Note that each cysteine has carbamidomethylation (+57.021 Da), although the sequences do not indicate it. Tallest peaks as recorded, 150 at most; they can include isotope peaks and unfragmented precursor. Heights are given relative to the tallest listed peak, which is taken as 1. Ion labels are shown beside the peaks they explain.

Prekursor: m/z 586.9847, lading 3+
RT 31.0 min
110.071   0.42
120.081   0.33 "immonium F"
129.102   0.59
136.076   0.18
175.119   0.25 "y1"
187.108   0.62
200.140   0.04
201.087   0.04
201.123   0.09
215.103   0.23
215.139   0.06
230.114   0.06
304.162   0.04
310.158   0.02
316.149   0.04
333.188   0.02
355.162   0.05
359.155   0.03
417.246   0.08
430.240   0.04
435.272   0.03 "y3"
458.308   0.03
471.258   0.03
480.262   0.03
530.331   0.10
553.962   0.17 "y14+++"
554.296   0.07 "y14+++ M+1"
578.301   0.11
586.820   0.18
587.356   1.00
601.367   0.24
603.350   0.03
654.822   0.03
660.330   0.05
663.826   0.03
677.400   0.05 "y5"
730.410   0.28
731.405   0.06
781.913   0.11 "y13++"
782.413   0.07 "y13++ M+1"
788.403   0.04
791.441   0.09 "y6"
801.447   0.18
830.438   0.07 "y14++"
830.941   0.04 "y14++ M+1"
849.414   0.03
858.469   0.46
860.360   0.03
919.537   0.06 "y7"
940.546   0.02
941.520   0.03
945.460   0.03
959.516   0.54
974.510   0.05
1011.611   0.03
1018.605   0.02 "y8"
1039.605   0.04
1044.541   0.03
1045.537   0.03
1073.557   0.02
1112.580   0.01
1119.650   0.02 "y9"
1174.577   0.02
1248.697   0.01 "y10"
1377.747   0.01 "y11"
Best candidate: VPGQEETVKNLEIFR - 0.99
Modified residues: none | Formula: C78H127N21O25 | Monoisotopic mass: 1757.9312 Da | Precursor error: +0.6 ppm | Share of listed intensity explained: 18% | Bond coverage: 11 of 14 | Residues the ladder does not order: G3-Q4, L11-E12, I13-F14

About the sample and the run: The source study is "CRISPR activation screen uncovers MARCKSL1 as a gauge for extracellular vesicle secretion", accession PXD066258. Sampled organism(s): Homo sapiens. The study asks how cells balance plasma membrane budding and late endosome fusion in extracellular vesicle release, following up a CRISPRa screen that identified MARCKSL1 as a regulator of CD63 surface display. These runs are gel bands from TurboID proximity biotinylation pull-downs used to find MARCKSL1 interaction partners in human cells. The proteins were cleaved with trypsin. Fragmentation was done with HCD.